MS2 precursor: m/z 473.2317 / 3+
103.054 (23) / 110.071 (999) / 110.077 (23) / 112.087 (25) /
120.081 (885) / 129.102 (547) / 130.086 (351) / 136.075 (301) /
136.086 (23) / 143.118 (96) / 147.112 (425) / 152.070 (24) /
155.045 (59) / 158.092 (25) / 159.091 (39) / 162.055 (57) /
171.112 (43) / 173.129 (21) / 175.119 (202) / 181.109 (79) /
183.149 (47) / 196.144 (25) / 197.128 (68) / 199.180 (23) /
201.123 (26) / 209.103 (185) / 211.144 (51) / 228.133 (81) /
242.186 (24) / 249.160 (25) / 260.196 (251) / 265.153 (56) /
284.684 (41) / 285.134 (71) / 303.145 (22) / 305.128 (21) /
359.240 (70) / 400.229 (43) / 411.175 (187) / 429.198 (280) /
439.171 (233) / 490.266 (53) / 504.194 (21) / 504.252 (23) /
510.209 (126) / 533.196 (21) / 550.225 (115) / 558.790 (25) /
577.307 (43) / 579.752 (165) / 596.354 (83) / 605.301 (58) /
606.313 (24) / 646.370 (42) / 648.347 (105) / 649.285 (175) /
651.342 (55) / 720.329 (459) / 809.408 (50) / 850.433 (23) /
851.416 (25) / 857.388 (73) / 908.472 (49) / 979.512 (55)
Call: GN(-nh3)FHAVYRDDLK
Reliability: moderate
Alternative assignments: none close
Observed mass: 1416.673 Da
Interpreted peaks:
- H immonium, 110.071
- R-NH3 immonium, 112.087
- F immonium, 120.081
- y1-H2O, 129.102
- y1-NH3, 130.086
- Y immonium, 136.075
- AV-CO internal, 143.118
- y1, 147.112
- b2, 155.045
- AV internal, 171.112
- HA-CO internal, 181.109
- HA internal, 209.103
- y2-H2O, 242.186
- y2, 260.196
- FH internal, 285.134
- a4, 411.175
- b4, 439.171
- y8 2+, 490.266
- b5, 510.209
- YRDD internal, 550.225
- y9 2+, 558.790
- b10 2+, 579.752
- y6, 809.408
- y7, 908.472
- y8, 979.512

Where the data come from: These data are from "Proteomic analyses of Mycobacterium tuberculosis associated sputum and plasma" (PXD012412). The study's record names Mycobacterium tuberculosis and Homo sapiens. Experimental condition: extract: FASP tryptic digest. Digest: trypsin. The spectra come from Q Exactive, and fragmentation was by HCD.